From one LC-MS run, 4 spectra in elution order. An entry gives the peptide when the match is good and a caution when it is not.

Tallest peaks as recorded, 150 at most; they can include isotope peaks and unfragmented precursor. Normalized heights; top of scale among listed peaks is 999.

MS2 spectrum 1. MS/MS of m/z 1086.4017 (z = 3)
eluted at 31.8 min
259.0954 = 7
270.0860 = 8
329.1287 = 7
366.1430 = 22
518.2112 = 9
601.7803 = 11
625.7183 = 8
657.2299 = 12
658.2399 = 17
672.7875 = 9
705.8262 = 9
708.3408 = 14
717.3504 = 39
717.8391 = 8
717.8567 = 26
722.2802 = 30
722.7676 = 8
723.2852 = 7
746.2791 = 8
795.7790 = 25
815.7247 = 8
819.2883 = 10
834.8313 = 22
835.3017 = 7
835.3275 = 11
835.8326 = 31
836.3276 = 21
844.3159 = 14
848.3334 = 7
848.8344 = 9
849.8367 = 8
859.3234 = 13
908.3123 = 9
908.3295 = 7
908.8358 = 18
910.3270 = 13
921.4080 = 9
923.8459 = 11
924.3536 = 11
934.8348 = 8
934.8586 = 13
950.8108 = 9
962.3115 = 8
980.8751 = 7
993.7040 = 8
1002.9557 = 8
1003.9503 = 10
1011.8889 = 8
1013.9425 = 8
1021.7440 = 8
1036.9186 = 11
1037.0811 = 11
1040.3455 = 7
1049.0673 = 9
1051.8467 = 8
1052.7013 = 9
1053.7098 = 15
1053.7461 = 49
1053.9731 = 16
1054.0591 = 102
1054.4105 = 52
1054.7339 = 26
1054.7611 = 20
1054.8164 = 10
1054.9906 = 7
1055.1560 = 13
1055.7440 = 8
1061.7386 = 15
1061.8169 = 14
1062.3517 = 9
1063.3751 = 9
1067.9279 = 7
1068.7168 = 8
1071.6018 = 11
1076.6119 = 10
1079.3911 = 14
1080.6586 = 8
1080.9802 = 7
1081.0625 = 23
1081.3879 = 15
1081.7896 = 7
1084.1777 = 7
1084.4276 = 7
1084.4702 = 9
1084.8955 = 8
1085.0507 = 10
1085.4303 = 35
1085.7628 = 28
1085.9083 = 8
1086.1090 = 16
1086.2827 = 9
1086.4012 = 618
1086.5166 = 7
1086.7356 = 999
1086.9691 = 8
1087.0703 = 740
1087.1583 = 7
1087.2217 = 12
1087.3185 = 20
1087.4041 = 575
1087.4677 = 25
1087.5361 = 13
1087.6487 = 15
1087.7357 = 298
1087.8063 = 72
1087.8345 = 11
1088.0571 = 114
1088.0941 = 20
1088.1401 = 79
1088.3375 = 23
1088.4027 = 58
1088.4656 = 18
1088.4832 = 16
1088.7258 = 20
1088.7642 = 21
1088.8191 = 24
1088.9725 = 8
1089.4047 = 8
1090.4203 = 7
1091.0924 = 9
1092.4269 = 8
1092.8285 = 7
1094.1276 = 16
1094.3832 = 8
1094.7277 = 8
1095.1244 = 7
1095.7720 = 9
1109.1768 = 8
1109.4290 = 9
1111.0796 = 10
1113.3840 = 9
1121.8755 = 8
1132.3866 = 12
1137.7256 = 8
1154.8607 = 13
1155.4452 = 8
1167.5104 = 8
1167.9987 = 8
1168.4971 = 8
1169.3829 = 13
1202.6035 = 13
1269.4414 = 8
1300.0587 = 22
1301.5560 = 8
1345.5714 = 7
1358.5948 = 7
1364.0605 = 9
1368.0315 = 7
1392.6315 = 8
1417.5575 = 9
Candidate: C(cam)PAPGDTQHS(ph)EEAEPEPS(ph)QEAESGSWER (prob. 30%); else C(cam)PAPGDT(ph)QHSEEAEPEPS(ph)QEAESGSWER (prob. 25%)
The site of the modification is ambiguous.
Precursor neutral mass: 3256.183 Da
Fragment ions (top candidate): 329.1287: b_3+, 672.7875: y_12-H3PO4++, 834.8313: y_14++, 835.3017: b_15-NH3++, 835.3275: y_14++ iso1, 908.3295: b_16++, 921.4080: y_8+, 934.8586: y_16++, 1040.3455: b_18++, 1053.7461: precursor-H3PO4+++, 1086.4012: precursor+++, 1086.7356: precursor+++ iso1, 1087.0703: precursor+++ iso2, 1113.3840: b_10-H2O+, 1155.4452: b_21-H3PO4++

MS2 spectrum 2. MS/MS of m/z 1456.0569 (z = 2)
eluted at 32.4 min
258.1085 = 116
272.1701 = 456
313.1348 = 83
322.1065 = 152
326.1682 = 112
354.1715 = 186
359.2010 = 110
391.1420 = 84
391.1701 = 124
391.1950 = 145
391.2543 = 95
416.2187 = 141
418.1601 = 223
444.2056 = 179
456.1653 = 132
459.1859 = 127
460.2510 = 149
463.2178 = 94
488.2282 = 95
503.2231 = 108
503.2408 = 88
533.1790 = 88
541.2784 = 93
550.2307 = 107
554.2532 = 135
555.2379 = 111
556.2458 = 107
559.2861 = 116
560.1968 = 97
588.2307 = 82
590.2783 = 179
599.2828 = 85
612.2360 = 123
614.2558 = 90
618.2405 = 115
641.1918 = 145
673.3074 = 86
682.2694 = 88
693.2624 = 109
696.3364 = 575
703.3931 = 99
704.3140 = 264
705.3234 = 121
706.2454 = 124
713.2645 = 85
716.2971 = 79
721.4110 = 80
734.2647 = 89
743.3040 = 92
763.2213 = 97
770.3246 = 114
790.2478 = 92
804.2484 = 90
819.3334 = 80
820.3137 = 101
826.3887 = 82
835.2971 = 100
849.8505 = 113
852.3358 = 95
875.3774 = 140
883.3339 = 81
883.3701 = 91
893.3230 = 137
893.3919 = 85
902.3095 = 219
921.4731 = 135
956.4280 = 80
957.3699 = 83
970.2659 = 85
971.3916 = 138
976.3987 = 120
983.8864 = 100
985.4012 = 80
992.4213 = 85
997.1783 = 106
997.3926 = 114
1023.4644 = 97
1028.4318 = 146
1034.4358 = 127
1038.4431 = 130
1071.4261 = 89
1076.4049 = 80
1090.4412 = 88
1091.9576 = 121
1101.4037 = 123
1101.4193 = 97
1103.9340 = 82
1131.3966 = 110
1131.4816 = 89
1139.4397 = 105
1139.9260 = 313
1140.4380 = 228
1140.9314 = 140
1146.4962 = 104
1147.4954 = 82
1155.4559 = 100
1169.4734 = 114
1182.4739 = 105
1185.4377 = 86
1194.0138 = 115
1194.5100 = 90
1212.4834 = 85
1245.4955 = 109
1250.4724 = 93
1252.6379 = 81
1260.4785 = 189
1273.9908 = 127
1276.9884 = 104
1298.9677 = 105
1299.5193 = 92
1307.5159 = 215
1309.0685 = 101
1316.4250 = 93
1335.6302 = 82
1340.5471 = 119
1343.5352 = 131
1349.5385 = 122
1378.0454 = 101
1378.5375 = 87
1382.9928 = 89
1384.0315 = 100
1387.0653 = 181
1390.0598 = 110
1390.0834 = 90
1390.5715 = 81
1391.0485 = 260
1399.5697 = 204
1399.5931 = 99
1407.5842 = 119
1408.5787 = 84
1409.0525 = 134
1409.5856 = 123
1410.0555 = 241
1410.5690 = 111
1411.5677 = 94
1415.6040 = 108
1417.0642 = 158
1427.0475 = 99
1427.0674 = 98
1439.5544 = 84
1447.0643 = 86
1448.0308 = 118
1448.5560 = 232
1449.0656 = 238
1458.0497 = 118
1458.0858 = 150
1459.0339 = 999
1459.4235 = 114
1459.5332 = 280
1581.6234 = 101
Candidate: SISQSSTDSYSSAASYTDS(ph)SDDETSPR (prob. 20%); else SISQSSTDSYSSAASYTDSS(ph)DDETSPR (prob. 10%); else SISQSSTDSYSSAAS(ph)YTDSSDDETSPR (prob. 10%); else SISQSSTDSYSSAASYT(ph)DSSDDETSPR (prob. 5%)
The site of the modification is ambiguous.
Precursor neutral mass: 2910.099 Da
Fragment ions (top candidate): 272.1701: y_2+, 359.2010: y_3+, 416.2187: b_4+, 460.2510: y_4+, 503.2408: b_5+, 590.2783: b_6+, 673.3074: b_7-H2O+, 704.3140: y_6+, 705.3234: y_6+ iso1, 819.3334: y_7+, 875.3774: b_9-H2O+, 893.3919: b_9+, 1038.4431: b_10-H2O+, 1090.4412: y_10-H3PO4+, 1212.4834: b_12-H2O+, 1447.0643: precursor-H2O++

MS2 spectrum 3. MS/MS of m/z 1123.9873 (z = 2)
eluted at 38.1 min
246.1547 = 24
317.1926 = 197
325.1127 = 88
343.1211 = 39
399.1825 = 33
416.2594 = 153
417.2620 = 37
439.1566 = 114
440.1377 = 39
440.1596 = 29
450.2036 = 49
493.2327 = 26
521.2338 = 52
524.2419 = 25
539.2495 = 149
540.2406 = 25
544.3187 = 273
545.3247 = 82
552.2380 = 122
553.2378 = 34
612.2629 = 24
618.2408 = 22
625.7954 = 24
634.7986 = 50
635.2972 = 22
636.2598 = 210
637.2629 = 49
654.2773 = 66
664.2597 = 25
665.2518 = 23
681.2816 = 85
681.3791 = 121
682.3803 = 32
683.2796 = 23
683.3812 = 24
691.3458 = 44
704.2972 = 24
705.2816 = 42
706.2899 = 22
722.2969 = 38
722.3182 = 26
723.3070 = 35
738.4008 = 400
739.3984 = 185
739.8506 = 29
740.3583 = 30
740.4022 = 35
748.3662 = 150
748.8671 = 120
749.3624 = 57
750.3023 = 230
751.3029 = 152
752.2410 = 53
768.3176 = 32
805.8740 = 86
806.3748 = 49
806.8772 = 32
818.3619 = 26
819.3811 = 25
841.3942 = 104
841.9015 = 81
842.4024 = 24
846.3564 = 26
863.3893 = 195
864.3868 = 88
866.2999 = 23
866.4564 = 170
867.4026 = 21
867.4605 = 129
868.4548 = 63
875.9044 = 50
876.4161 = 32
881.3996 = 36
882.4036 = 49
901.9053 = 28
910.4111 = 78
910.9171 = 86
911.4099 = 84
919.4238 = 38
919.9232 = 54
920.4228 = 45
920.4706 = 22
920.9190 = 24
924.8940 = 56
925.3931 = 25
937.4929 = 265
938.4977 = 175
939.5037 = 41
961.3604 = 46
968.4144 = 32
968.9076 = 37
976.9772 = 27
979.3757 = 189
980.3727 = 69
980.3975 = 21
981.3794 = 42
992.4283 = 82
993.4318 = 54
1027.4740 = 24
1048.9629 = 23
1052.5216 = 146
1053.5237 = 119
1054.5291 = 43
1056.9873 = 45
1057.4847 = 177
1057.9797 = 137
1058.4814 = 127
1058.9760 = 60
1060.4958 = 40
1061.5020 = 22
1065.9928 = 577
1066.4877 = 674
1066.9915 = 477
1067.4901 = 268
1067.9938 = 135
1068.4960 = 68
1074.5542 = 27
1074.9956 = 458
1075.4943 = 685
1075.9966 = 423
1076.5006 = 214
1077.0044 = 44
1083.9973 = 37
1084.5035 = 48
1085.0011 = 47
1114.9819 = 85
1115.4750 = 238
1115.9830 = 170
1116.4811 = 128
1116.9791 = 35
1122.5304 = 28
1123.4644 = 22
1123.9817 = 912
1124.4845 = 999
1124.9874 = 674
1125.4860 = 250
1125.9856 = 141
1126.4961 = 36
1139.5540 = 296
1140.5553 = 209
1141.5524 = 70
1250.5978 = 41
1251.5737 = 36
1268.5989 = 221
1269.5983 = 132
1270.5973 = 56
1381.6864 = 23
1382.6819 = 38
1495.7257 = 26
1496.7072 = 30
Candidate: (pyro)-QSLSS(ph)ADNLESDAQGHQVAAR (prob. 99%)
PTMs: cyclisation to pyroglutamate on the N-terminus and phosphorylation on S5
Protein: Brefeldin A-inhibited guanine nucleotide-exchange protein 2 (ARFGEF2, Q9Y6D5)
Precursor neutral mass: 2245.960 Da
Fragment ions: 246.1547: y_2+, 317.1926: y_3+, 399.1825: b_4+, 416.2594: y_4+, 417.2620: y_4+ iso1, 439.1566: LSS(ph)A internal, 440.1596: LSS(ph)A internal iso1, 539.2495: b_6-H3PO4+, 544.3187: y_5+, 545.3247: y_5+ iso1, 625.7954: y_12-H2O++, 634.7986: y_12++, 635.2972: y_12++ iso1, 654.2773: b_7-H3PO4+, 681.3791: y_6+, 682.3803: y_6+ iso1, 683.3812: y_6+ iso2, 691.3458: y_13++, 738.4008: y_7+, 739.3984: y_7+ iso1, 739.8506: y_14-NH3++, 740.3583: y_14-NH3++ iso1, 740.4022: y_7+ iso2, 748.3662: y_14++, 748.8671: y_14++ iso1, 749.3624: y_14++ iso2, 752.2410: b_7+, 768.3176: b_8-H3PO4+, 805.8740: y_15++, 806.3748: y_15++ iso1, 806.8772: y_15++ iso2, 841.3942: y_16++, 841.9015: y_16++ iso1, 842.4024: y_16++ iso2, 866.2999: b_8+, 866.4564: y_8+, 867.4605: y_8+ iso1, 875.9044: y_17-H3PO4++, 881.3996: b_9-H3PO4+, 919.4238: y_18-H3PO4++, 919.9232: y_18-H3PO4++ iso1, 920.4228: y_18-H3PO4++ iso2, 920.4706: y_9-NH3+, 920.9190: y_18-H3PO4++ iso3, 924.8940: y_17++, 925.3931: y_17++ iso1, 937.4929: y_9+, 938.4977: y_9+ iso1, 939.5037: y_9+ iso2, 961.3604: b_9-H2O+, 968.4144: y_18++, 968.9076: y_18++ iso1, 979.3757: b_9+, 980.3727: b_9+ iso1, 981.3794: b_9+ iso2, 1052.5216: y_10+, 1053.5237: y_10+ iso1, 1054.5291: y_10+ iso2, 1074.9956: precursor-H3PO4++, 1075.4943: precursor-H3PO4++ iso1, 1075.9966: precursor-H3PO4++ iso2, 1076.5006: precursor-H3PO4++ iso3, 1114.9819: precursor-H2O++, 1115.4750: precursor-NH3++, 1115.9830: precursor-NH3++ iso1, 1116.4811: precursor-NH3++ iso2, 1116.9791: precursor-NH3++ iso3, 1123.9817: precursor++, 1124.4845: precursor++ iso1, 1124.9874: precursor++ iso2, 1125.4860: precursor++ iso3, 1139.5540: y_11+, 1140.5553: y_11+ iso1, 1141.5524: y_11+ iso2, 1250.5978: y_12-H2O+, 1251.5737: y_12-NH3+, 1268.5989: y_12+, 1269.5983: y_12+ iso1, 1270.5973: y_12+ iso2, 1381.6864: y_13+, 1382.6819: y_13+ iso1, 1495.7257: y_14+

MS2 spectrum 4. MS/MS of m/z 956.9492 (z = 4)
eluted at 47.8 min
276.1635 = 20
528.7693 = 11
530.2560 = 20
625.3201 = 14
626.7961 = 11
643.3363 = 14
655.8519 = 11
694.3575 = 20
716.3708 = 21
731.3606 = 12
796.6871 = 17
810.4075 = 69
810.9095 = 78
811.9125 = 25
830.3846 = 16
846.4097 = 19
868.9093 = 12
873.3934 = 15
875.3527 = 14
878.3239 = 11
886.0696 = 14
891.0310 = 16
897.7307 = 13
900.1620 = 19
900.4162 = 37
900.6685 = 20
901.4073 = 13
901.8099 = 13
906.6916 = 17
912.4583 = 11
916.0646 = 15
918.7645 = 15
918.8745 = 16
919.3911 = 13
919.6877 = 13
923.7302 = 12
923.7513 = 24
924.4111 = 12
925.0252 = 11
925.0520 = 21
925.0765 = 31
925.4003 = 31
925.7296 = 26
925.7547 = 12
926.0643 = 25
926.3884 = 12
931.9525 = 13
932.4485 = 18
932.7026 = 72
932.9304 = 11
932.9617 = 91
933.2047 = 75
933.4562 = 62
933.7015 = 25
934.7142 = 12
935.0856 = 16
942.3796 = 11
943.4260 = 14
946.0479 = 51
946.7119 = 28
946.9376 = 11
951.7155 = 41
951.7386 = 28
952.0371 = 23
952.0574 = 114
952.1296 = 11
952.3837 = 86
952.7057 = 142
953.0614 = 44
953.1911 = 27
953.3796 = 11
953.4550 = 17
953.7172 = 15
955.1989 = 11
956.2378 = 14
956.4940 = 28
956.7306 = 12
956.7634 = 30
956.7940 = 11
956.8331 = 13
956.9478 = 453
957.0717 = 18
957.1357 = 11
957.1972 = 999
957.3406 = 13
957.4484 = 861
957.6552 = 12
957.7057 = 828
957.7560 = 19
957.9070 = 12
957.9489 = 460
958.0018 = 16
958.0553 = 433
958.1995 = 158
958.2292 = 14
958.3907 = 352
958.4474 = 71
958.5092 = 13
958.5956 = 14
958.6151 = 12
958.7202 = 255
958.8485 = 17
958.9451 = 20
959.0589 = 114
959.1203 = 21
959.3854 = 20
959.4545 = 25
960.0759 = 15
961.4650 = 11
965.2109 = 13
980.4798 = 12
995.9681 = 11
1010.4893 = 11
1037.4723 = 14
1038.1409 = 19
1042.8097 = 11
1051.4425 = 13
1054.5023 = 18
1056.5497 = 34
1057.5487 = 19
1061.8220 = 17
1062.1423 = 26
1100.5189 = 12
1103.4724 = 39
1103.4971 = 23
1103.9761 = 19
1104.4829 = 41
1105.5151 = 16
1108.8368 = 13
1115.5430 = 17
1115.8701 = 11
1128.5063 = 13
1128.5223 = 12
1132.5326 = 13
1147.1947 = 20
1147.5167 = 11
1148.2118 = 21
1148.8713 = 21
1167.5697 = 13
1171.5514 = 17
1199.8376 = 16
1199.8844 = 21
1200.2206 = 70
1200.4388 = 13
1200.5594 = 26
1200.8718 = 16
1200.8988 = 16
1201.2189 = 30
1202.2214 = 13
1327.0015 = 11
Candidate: NISAGSLGS(ph)LLGHHHGQGAESDPHVTEPLMGGVPETR (prob. 80%)
Precursor neutral mass: 3823.768 Da
Fragment ions: 276.1635: y_2+, 528.7693: y_10++, 530.2560: b_6+, 625.3201: b_7-H2O+, 643.3363: b_7+, 810.4075: y_15++, 810.9095: y_15++ iso1, 846.4097: y_8+, 900.1620: y_35++++, 900.4162: y_35++++ iso1, 900.6685: y_35++++ iso2, 923.7513: b_27+++, 932.4485: precursor-H3PO4++++, 932.7026: precursor-H3PO4++++ iso1, 932.9617: precursor-H3PO4++++ iso2, 933.2047: precursor-H3PO4++++ iso3, 952.7057: precursor-NH3++++, 953.4550: b_20-H3PO4++, 956.9478: precursor++++, 957.1972: precursor++++ iso1, 957.4484: precursor++++ iso2, 957.7057: precursor++++ iso3, 1037.4723: b_30+++, 1054.5023: b_22-H3PO4++, 1056.5497: y_10+, 1057.5487: y_10+ iso1, 1103.4971: b_22++, 1132.5326: y_22++, 1147.1947: y_33+++, 1167.5697: y_11-H2O+, 1171.5514: b_24-H3PO4++, 1199.8844: y_35+++, 1200.2206: y_35+++ iso1, 1200.5594: y_35+++ iso2, 1200.8988: y_35+++ iso3

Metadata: Species of origin: Homo sapiens. Protein digestion was performed with trypsin. Measurements were performed with autoflex as the instrument.